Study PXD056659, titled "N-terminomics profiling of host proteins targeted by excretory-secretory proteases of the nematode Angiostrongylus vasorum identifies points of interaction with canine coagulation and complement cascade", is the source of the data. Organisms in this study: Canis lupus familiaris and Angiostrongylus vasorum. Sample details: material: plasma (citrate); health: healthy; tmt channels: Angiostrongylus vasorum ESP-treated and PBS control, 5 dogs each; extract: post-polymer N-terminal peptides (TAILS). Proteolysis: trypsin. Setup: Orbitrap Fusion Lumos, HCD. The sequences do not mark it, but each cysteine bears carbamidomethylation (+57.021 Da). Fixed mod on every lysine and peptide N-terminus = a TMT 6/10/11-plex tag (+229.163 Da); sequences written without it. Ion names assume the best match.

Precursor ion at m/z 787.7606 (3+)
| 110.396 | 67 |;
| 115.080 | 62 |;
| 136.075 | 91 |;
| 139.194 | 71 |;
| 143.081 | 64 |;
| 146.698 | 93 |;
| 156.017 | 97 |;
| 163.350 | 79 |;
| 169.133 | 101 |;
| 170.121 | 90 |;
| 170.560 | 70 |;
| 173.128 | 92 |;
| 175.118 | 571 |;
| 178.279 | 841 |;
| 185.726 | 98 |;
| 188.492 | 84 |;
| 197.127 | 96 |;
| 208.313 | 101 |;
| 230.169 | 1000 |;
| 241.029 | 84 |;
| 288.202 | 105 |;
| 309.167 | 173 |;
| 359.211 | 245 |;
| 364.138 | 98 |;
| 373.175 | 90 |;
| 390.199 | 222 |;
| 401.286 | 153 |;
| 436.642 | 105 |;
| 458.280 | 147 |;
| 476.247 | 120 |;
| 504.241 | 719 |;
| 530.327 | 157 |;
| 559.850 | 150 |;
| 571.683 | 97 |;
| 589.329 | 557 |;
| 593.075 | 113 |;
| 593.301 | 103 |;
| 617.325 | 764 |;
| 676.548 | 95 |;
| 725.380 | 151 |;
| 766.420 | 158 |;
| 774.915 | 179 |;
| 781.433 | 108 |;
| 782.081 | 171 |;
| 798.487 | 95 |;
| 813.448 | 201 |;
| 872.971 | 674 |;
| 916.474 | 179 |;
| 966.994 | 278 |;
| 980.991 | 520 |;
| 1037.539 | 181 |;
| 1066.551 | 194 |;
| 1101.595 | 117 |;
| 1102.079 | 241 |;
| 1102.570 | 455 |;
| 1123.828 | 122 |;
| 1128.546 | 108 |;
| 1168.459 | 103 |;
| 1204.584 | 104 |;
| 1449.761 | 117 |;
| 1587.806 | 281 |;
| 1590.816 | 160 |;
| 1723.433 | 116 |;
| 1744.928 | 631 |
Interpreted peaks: 169.13 = PV-CO internal, 175.12 = y1, 197.13 = PV internal, 230.17 = whole tag, 288.20 = y2, 390.20 = b1, 401.29 = y3, 476.25 = a2, 504.24 = b2, 530.33 = y4, 589.33 = a3, 617.33 = b3, 725.38 = y10++, 774.92 = y11++, 782.08 = prec-NH3+++, 813.45 = b5, 872.97 = y13++, 916.47 = b12++, 980.99 = b13++, 1037.54 = b14++, 1449.76 = y10, 1744.93 = y13
Peptide matches:
  CNIPVVSGKECEEIIR	0.99
Chemical formula: C95[13C]8H175N25[15N]2O31S2
Monoisotopic mass: 2360.2598 Da
Precursor mass error: +0.1 ppm
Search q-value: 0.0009
Observed mass: 2360.260 Da
Termini: one end was not made by the enzyme
Residues the ladder does not order: P4-V5, S7-E12